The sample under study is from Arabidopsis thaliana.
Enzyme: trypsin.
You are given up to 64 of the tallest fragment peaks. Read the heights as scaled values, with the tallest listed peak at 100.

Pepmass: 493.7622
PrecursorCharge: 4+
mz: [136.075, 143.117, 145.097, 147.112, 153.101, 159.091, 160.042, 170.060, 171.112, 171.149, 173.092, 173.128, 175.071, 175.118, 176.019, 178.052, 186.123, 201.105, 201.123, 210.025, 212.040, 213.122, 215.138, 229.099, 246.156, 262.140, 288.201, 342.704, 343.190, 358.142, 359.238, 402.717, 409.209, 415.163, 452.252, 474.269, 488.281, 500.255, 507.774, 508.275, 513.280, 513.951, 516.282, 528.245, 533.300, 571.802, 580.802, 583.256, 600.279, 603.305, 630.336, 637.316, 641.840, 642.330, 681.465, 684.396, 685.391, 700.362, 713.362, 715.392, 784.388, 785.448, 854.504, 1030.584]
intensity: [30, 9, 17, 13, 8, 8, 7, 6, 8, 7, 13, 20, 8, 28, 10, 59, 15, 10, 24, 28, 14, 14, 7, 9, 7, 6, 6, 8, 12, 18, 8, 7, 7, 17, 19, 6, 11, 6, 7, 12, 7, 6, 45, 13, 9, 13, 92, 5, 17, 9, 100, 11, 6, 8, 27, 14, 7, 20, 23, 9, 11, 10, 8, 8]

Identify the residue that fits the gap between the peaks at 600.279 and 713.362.
The observed gap, 113.083, agrees with the residue mass of leucine or isoleucine (L/I), 113.084.

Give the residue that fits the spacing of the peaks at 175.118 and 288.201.
That is a gap of 113.083, so it matches leucine or isoleucine (L/I) (residue mass 113.084).

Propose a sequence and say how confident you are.
1) GKPMEGIVEQVRDGSTIR, probability 0.99

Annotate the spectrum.
175.118 y(1) | 186.123 b(2) | 288.201 y(2) | 358.142 int. PME | 402.717 y(7)^2 | 415.163 int. PMEG | 452.252 y(8)^2 | 516.282 y(9)^2 | 528.245 int. PMEGI | 533.300 y(5) | 571.802 y(10)-18^2 | 580.802 y(10)^2 | 583.256 b(6)-17 | 600.279 b(6) | 630.336 y(11)^2 | 713.362 b(7) | 715.392 y(13)^2

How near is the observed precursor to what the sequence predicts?
Compared with the calculated m/z (493.7625), the error amounts to -0.5 ppm.

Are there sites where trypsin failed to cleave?
1: after R12.

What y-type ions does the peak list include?
y1, y2, y5, y7, y8, y9, y10, y11 and y13.